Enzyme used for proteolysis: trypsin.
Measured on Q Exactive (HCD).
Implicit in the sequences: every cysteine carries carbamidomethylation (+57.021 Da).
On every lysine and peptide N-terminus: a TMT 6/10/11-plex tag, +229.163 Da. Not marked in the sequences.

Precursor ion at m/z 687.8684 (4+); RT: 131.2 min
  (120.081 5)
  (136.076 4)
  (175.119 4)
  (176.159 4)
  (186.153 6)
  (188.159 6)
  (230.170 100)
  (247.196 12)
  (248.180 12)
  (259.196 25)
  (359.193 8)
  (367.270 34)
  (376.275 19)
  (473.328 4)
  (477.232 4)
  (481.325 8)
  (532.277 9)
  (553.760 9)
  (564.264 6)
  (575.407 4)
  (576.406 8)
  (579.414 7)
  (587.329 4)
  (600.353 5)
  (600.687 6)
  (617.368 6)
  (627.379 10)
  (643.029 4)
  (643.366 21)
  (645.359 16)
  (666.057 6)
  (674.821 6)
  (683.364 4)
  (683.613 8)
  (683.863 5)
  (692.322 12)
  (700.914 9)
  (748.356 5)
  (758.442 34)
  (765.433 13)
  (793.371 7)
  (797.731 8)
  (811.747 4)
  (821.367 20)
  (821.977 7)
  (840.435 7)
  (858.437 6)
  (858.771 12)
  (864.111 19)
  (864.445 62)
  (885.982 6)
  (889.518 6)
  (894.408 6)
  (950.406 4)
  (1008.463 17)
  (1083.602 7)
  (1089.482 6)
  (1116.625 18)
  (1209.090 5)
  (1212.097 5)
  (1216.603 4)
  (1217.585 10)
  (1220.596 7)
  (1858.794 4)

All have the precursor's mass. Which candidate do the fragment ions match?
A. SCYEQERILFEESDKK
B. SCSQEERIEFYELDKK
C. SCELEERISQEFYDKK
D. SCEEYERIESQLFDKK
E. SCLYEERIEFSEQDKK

B; SCSQEERIEFYELDKK.

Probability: 99%
Labelled peaks: 230.170 -> tag ion, 367.270 -> y2^2, 643.366 -> y11^3, 821.367 -> b5, 376.275 -> y1, 1008.463 -> b14^2, 765.433 -> y8^2, 692.322 -> b4, 627.379 -> y6^2, 553.760 -> b7^2, 700.914 -> y7^2, 683.613 -> parent-NH3^4, 481.325 -> y4^2, 793.371 -> a5, 821.977 -> y9^2, 600.687 -> y10^3 13C, 894.408 -> b12^2, 564.264 -> b3, 674.821 -> b9^2, 1089.482 -> b7-NH3, 120.081 -> F immonium, 683.863 -> parent-NH3^4 13C, 748.356 -> b10^2, 600.353 -> y10^3, 136.076 -> Y immonium, 950.406 -> b6, 477.232 -> b2, 683.364 -> parent-H2O^4